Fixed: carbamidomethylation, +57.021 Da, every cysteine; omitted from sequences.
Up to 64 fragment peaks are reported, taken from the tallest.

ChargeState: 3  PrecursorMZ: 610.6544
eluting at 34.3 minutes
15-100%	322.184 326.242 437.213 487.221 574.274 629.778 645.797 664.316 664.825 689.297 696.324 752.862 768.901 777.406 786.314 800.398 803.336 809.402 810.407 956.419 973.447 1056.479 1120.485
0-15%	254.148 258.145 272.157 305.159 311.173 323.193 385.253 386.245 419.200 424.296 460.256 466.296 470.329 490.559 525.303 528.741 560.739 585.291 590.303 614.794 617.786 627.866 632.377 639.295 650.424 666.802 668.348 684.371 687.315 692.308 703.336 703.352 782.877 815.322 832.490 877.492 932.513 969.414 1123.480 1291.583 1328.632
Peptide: IVLLTGLM[Oxidation]GINDHDFR (99%)
Modifications: oxidation on M8
Chemical formula: C81H132N22O24S
Monoisotopic mass: 1828.9506 Da
Precursor mass error: -5.0 ppm
Order not shown by the fragments: I1-V2, G6-L7, G9-I10, F15-R16
Marked peaks: y2 322.184, y3 437.213, y4 574.274, y5 689.297, y6 803.336, y8 973.447, y8++ 487.221, y9 1120.485, y9++ 560.739, y11++ 645.797, y12++ 696.324, y13++ 752.862, y14++ 809.402, b3 326.242, y2-NH3 305.159, y3-H2O 419.200, y6-NH3 786.314, y8-NH3 956.419, y9-CH4SO 1056.479, y9-CH4SO++ 528.741, y12-CH4SO++ 664.316, y12-H2O++ 687.315, y14-CH4SO++ 777.406, y14-H2O++ 800.398

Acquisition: Species of origin: Mus musculus. The study asks how macrophage metabolism and proteome are reprogrammed in two mouse models of beta-globin disorders: Berkeley sickle cell mice (Berk-ss) and beta-thalassemia mice (Hbbth3/+). Both are compared with background C57BL6/J mice. Spleen macrophages, liver macrophages and peripheral blood mononuclear cells were profiled by metabolomics and proteomics. Sample details: material: spleen macrophages; health: beta-thalassemia; genotype: Hbbth3/+ (heterozygous beta1/beta2 globin deletion). The proteins underwent trypsin digestion. Mass spectrometer: timsTOF Pro 2.